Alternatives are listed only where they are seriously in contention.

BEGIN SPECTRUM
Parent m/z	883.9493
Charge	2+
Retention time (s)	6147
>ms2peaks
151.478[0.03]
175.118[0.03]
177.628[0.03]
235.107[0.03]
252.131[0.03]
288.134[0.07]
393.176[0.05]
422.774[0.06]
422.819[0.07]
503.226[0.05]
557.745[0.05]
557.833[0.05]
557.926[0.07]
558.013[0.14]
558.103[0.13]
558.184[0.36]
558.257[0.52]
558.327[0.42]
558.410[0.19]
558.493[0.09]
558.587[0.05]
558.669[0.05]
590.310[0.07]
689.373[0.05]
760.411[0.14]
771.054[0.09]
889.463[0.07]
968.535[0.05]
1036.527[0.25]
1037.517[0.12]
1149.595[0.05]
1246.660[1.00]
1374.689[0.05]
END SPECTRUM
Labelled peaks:
1246.66	y11
1036.53	y9
760.41	y7
889.46	y8
590.31	y5
288.13	b3-H2O
1149.60	y10
393.18	b4
689.37	y6
503.23	b5-H2O
175.12	y1
235.11	internal SF
Likeliest peptide: ASFSQPLFQ[Deamidated]AVAAIC[Carbamidomethyl]R
Match confidence: 99%
Next best: none found
Matched intensity: 41% | Cleavages seen: 9 of 15 | Protein match: Fermitin family homolog 3 (FERMT3, Q86UX7) | Residues: 114-129 | Taxon: Homo sapiens | Measured neutral mass: 1765.884 Da | Order not fixed by the main ion series: A1-S4, A12-C15

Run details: Organism(s): Homo sapiens. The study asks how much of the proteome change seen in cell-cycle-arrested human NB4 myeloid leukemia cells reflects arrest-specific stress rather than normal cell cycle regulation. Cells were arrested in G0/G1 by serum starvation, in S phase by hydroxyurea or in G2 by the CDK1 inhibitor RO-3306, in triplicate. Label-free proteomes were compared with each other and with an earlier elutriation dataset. Enzymatic digestion was performed using trypsin. Precursor fragmentation: HCD.